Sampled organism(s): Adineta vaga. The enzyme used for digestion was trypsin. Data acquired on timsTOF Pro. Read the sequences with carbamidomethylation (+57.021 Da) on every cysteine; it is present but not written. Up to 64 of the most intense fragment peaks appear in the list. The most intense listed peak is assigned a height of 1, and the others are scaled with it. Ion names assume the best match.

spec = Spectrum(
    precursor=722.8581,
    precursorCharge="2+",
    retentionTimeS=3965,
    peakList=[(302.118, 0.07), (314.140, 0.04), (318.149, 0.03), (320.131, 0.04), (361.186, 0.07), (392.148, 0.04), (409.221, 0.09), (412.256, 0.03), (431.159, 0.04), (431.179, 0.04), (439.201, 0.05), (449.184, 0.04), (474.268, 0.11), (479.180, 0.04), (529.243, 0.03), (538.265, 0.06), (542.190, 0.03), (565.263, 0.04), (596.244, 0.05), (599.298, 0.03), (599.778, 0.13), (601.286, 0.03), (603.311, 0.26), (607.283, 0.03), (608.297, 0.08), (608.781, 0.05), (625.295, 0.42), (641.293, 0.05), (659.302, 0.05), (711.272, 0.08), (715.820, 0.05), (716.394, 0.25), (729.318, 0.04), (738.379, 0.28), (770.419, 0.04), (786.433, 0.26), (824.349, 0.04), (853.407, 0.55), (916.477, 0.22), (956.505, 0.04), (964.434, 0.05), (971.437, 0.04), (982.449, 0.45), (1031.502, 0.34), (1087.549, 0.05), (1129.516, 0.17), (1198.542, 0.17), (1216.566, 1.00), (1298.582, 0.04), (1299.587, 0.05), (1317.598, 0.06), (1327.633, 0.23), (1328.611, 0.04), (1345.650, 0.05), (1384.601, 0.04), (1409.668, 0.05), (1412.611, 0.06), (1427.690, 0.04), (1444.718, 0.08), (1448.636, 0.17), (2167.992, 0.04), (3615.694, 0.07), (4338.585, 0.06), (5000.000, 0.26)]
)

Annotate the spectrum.
y3 +ADR	361.186
y4 +L	474.268
y5 +E	603.311
y6 +I	716.394
y8 +EA	916.477
y9 +D	1031.502
y11 +QW	1345.650
b4	529.243
b6 +EA	729.318
b8 +IE	971.437
y11-H2O	1327.633
y11-NH3	1328.611
precursor	1444.718
internal-WDE	431.159

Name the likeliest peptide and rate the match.
1. VQWDEAIELADR, 0.99